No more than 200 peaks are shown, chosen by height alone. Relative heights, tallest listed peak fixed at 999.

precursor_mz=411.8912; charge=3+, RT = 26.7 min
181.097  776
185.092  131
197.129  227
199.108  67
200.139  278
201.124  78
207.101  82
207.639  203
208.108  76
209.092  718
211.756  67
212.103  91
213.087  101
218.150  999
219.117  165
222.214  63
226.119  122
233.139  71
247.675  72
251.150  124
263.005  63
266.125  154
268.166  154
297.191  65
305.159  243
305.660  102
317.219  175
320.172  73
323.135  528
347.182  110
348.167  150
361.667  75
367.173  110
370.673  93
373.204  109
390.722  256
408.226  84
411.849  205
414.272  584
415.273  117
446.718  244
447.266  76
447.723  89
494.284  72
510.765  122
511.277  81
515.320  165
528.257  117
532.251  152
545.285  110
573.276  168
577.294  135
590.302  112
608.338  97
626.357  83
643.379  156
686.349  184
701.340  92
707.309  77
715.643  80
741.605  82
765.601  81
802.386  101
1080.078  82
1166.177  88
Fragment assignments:
ion	m/z
y2 +AK	218.15
y3 +V	317.22
y4 +P	414.27
y4 2+	207.64
y5 +T	515.32
y6 +Q	643.38
y7 2+ +H	390.72
y8 2+ +L	447.27
y2-H2O	200.14
y2-NH3	201.12
y6-NH3	626.36
b2-H2O	209.09
b3-H2O	323.14
b5-H2O	573.28
b6-H2O	701.34
b7-H2O	802.39
a2	199.11
PV internal	197.13
PN internal	212.10
LH internal	251.15
HQ internal	266.13
PVA internal	268.17
HQT internal	367.17
PNLHQ internal	590.30
y4 13C	415.27
Leading candidate: EPNLHQTPVAK [confident, 99%]
PTMs: none
Elemental formula: C54H88N16O17
Theoretical neutral mass: 1232.6513 Da
Error: +0.4 ppm
Bonds covered: 7 of 10
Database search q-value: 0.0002
Protein match: Bacteriochlorophyllide d C-20 methyltransferase (bchU, Q8KGE0)
Taxon: Chlorobaculum tepidum

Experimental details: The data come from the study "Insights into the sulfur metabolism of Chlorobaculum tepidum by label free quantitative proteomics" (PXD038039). The biological material was derived from Chlorobaculum tepidum TLS. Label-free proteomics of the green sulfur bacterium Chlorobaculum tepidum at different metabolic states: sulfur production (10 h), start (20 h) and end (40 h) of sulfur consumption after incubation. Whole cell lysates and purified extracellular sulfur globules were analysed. The sample: material: extracellular sulfur globules; time: 20 hours post incubation. Enzyme: trypsin. Precursors were fragmented using HCD.